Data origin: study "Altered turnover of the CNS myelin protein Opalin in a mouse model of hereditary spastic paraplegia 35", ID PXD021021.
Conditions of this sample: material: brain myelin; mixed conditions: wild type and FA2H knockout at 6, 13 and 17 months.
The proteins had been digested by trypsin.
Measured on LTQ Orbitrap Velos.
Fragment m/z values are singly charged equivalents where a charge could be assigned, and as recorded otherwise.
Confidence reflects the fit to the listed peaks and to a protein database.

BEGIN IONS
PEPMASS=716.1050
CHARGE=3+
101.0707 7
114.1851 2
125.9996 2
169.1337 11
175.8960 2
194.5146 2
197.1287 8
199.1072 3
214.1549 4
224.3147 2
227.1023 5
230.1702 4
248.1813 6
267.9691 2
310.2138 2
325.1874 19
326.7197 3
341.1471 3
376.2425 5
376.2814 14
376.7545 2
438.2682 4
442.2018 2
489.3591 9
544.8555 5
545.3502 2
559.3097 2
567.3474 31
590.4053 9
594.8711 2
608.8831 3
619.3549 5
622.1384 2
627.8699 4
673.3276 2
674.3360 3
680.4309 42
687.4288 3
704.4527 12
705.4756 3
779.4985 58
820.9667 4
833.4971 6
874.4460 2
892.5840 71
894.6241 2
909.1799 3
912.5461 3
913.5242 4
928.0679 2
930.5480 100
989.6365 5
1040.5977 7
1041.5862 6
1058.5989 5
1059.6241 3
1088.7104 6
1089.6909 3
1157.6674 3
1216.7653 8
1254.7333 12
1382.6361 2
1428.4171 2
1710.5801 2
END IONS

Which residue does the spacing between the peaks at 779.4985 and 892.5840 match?
The gap amounts to 113.0855; the matching residue is leucine or isoleucine (L/I) at residue mass 113.0841.

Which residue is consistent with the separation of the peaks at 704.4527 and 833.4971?
Subtraction gives 129.0444, which matches the residue mass of glutamate (E) (129.0426).

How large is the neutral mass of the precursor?
The m/z less the proton mass (1.00728), all multiplied by 3, is 2145.293 Da.

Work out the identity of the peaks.
| m/z | ion |
|---|---|
| 930.5480 | y6 |
| 892.5840 | b6 |
| 779.4985 | b5 |
| 680.4309 | b4 |
| 567.3474 | b3 |
| 325.1874 | int(PVQ) |
| 376.2814 | y1 |
| 1254.7333 | y9 |
| 704.4527 | y4 |
| 169.1337 | int(PV-CO) |
| 590.4053 | y3 |
| 489.3591 | y2 |
| 197.1287 | int(PV) |
| 1216.7653 | b9 |
| 101.0707 | imm(Q) |
| 1040.5977 | y7-H2O |
| 833.4971 | y5 |
| 1088.7104 | b8 |
| 1041.5862 | y7-NH3 |
| 989.6365 | b7 |
| 619.3549 | y9-NH3(2+) |
| 1058.5989 | y7 |
| 227.1023 | int(PE) |
| 544.8555 | b8(2+) |
| 627.8699 | y9(2+) |
| 820.9667 | b13-NH3(2+) |
| 913.5242 | y6-NH3 |
| 230.1702 | cleaved tag |
| 199.1072 | int(PE-CO) |
| 912.5461 | y6-H2O |
| 608.8831 | b9(2+) |
| 341.1471 | int(PEN) |
| 687.4288 | y4-NH3 |
| 1157.6674 | y8 |
| 310.2138 | int(VLP) |

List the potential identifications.
[TMT6plex]-ISHLVLPVQPENTLK[TMT6plex]
Posterior probability: 99%
Runners-up: -